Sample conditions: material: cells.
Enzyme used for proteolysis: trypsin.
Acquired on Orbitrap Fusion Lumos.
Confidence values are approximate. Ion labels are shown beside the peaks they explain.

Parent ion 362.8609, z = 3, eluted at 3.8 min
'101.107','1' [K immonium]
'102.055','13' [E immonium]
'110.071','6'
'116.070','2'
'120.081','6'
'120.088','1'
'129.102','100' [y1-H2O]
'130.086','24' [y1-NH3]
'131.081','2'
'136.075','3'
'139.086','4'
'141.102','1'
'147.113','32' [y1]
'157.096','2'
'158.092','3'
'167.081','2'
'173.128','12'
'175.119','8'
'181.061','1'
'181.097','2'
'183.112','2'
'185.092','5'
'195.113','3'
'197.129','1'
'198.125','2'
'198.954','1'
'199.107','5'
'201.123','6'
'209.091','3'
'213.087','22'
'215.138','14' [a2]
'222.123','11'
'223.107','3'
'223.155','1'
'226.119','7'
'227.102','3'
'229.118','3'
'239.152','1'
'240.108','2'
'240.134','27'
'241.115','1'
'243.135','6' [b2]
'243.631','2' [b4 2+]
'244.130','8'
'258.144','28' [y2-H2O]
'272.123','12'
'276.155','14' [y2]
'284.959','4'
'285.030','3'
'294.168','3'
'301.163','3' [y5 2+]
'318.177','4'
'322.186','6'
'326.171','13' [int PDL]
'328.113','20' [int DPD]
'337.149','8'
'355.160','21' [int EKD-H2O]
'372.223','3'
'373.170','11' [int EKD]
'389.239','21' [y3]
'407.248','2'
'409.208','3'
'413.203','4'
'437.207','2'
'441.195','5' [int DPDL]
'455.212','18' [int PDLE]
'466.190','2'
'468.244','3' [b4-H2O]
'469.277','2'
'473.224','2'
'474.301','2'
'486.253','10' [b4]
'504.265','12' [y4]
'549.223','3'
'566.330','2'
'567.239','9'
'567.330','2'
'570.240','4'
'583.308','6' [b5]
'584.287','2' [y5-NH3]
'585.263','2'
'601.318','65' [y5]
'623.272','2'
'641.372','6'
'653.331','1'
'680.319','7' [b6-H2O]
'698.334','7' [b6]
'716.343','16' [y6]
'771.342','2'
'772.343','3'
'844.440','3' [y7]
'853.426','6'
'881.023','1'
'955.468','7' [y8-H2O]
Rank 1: LEKDPDLEK [99%]
Molecular formula: C47H79N11O18
Theoretical neutral mass: 1085.5605 Da
Precursor error: +0.4 ppm
Intensity explained: 63%
Bonds covered: 7 of 8
Order not shown by the fragments: L1-E2